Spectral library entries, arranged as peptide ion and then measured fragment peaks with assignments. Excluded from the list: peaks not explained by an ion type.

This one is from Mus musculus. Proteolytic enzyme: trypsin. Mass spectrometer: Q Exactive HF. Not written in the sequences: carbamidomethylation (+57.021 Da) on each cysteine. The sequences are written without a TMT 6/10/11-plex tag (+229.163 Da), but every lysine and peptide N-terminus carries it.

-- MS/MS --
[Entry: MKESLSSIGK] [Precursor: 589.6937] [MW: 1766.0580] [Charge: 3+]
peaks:
230.170 = 100 (tag ion)
376.276 = 28 (y1)
424.259 = 6 (b3++)
433.297 = 13 (y2)
467.775 = 10 (b4++)
546.382 = 7 (y3)
567.834 = 5 (b6++)
720.444 = 8 (y5)
Probability correct: 0.99

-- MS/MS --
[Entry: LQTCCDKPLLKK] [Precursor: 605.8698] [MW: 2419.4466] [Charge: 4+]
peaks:
230.170 = 100 (tag ion)
315.259 = 11 (a1)
343.254 = 15 (b1)
376.276 = 30 (y1)
471.313 = 7 (b2)
472.009 = 10 (y6+++)
528.881 = 8 (y5++)
570.345 = 5 (internal DKP)
733.532 = 4 (y2)
1007.450 = 10 (b6)
1056.751 = 5 (y5)
Probability correct: 0.99

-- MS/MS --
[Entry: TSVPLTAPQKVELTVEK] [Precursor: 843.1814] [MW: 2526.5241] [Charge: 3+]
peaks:
183.150 = 7 (internal PL-CO)
211.144 = 8 (internal PL)
230.170 = 100 (tag ion)
294.181 = 7 (y3-NH3++)
303.223 = 8 (a1)
312.192 = 8 (internal PLT)
331.218 = 20 (b1)
376.276 = 32 (y1)
390.255 = 11 (a2)
400.239 = 12 (b2-H2O)
418.250 = 71 (b2)
487.308 = 6 (y2-H2O)
489.324 = 39 (a3)
499.308 = 13 (b3-H2O)
505.319 = 18 (y2)
517.319 = 62 (b3)
583.377 = 6 (internal PQK)
604.387 = 12 (y3)
705.435 = 15 (y4)
727.457 = 13 (b5)
741.461 = 6 (b10++)
811.488 = 7 (internal PQKVE)
815.004 = 25 (y10++)
818.519 = 13 (y5)
828.504 = 13 (b6)
850.523 = 8 (y11++)
855.514 = 9 (b12++)
899.541 = 10 (b7)
947.562 = 13 (y6)
1006.115 = 15 (y14++)
1046.630 = 11 (y7)
1629.000 = 8 (y10)
Probability correct: 0.99

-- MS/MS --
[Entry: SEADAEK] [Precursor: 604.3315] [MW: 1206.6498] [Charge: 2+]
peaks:
230.170 = 100 (tag ion)
289.207 = 7 (a1)
317.202 = 13 (b1)
376.276 = 34 (y1)
418.250 = 13 (a2)
446.245 = 23 (b2)
489.287 = 4 (a3)
505.318 = 9 (y2)
517.282 = 9 (b3)
576.356 = 34 (y3)
614.299 = 2 (b4-H2O)
632.309 = 56 (b4)
691.383 = 7 (y4)
703.347 = 12 (b5)
762.420 = 9 (y5)
804.394 = 6 (a6)
832.389 = 12 (b6)
891.461 = 4 (y6)
Probability correct: 0.99

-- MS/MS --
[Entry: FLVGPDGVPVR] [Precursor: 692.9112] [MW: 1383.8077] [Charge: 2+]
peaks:
158.092 = 7 (y1-NH3)
169.134 = 26 (internal VP-CO)
175.119 = 41 (y1)
197.129 = 19 (internal VP)
213.087 = 5 (internal PD)
230.170 = 77 (tag ion)
257.161 = 9 (y2-NH3)
270.108 = 14 (internal GPD)
327.130 = 6 (internal GPDG)
349.244 = 28 (a1)
354.213 = 49 (y3-NH3)
369.177 = 4 (internal VGPD)
371.240 = 21 (y3)
377.238 = 64 (b1)
462.328 = 14 (a2)
490.323 = 53 (b2)
527.330 = 100 (y5)
561.396 = 7 (a3)
589.391 = 28 (b3)
646.413 = 17 (b4)
739.410 = 5 (y7)
796.431 = 15 (y8)
858.492 = 15 (b6)
895.499 = 11 (y9)
915.514 = 15 (b7)
986.586 = 6 (a8)
1008.583 = 10 (y10)
1014.582 = 6 (b8)
Probability correct: 0.99